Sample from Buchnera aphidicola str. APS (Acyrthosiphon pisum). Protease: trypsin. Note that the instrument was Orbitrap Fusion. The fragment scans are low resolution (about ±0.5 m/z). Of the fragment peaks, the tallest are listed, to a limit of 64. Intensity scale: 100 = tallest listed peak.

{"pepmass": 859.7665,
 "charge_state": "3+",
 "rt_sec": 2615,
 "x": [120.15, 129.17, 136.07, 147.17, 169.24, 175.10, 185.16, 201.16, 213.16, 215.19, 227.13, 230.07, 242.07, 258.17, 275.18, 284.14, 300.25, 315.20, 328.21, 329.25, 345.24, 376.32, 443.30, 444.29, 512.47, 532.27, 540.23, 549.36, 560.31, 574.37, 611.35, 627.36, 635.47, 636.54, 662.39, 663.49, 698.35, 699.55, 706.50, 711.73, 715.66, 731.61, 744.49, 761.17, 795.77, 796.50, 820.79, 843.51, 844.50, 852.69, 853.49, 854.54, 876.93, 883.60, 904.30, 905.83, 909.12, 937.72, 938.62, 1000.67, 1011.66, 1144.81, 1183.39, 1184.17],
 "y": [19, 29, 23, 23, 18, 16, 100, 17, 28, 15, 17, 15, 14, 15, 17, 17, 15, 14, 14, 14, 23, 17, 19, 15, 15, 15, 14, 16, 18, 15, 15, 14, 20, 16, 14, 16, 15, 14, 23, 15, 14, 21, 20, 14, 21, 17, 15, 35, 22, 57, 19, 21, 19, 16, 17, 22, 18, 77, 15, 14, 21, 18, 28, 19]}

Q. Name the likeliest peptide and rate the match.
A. VIDDNFGIIEGLM(ox)TTVHASTATQK
Conf.: 0.99

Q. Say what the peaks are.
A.
- immonium F, 120.15
- y1-H2O+, 129.17
- y1+, 147.17
- a2+, 185.16
- b2+, 213.16
- y2-NH3+, 258.17
- y2+, 275.18
- a3+, 300.25
- b3+, 328.21
- y3+, 376.32
- b4+, 443.30
- y6+, 635.47
- y7+, 706.50
- y14++, 731.61
- y8+, 843.51
- y8+ M+1, 844.50
- y16++, 852.69
- y17++, 909.12
- y18++, 937.72
- y11+, 1144.81
- y22++, 1183.39

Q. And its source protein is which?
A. Glyceraldehyde-3-phosphate dehydrogenase (gapA, P57384), residues 161 to 184.